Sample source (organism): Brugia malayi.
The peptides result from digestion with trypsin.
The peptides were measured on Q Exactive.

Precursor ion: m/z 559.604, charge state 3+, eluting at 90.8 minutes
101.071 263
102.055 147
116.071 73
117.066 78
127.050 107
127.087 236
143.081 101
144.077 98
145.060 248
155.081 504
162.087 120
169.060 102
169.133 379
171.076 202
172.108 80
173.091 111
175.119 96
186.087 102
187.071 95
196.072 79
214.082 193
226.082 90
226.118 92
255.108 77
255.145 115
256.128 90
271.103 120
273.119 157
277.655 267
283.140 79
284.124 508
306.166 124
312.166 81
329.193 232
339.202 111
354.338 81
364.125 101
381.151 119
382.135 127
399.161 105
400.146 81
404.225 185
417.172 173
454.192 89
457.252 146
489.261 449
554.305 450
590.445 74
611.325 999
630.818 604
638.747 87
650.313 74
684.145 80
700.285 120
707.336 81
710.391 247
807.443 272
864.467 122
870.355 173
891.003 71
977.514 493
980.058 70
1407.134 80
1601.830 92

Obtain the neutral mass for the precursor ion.
1675.790 Da; that is (m/z − 1.00728) times 3.

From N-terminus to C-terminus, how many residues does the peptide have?
Peptide length = 18 residues.

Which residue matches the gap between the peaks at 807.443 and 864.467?
The residue mass of glycine (G) is 57.021, which matches the gap of 57.024.

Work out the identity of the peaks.
175.12 y1, 329.19 y3, 457.25 y4, 554.31 y5, 277.66 y5++, 611.33 y6, 306.17 y6++, 710.39 y7, 807.44 y8, 404.23 y8++, 864.47 y9, 977.51 y10, 489.26 y10++, 630.82 y13++, 145.06 b2, 417.17 b5, 700.29 b8, 870.36 b10, 255.15 y2-NH3, 312.17 y3-NH3, 127.05 b2-H2O, 214.08 b3-H2O, 271.10 b4-H2O, 399.16 b5-H2O, 400.15 b5-NH3, 117.07 a2, 127.09 int PG-CO, 143.08 int P[Oxidation]G-CO, 155.08 int PG, 169.06 int GE-H2O, 171.08 int P[Oxidation]G, 186.09 int GQ, 187.07 int GE, 226.12 int QP, 255.11 int SGQ-H2O, 273.12 int SGQ, 283.14 int GQP, 284.12 int PGE, 454.19 int PGEP[Oxidation]G, 101.07 imm Q, 102.06 imm E

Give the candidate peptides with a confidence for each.
GSSGQPGEP[Oxidation]GPVGPQGPR - 0.90

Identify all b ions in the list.
b2, b5, b8 and b10.